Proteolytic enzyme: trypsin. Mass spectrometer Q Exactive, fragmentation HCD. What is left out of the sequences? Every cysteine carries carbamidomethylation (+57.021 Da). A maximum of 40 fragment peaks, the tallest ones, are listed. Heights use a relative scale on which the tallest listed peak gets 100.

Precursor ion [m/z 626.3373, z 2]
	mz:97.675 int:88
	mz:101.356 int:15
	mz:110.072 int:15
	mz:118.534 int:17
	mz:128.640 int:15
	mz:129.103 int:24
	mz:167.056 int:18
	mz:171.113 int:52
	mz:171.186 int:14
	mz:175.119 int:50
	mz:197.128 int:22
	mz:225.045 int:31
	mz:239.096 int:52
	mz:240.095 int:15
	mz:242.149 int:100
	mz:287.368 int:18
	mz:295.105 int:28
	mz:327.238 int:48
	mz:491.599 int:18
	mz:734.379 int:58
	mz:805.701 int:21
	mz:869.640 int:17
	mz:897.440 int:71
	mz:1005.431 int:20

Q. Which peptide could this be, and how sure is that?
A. IGALYSQKTDR
Reliability: secure, 99%

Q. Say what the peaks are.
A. 175.119 = y(1); 734.379 = y(6); 897.440 = y(7); 171.113 = b(2); 242.149 = b(3)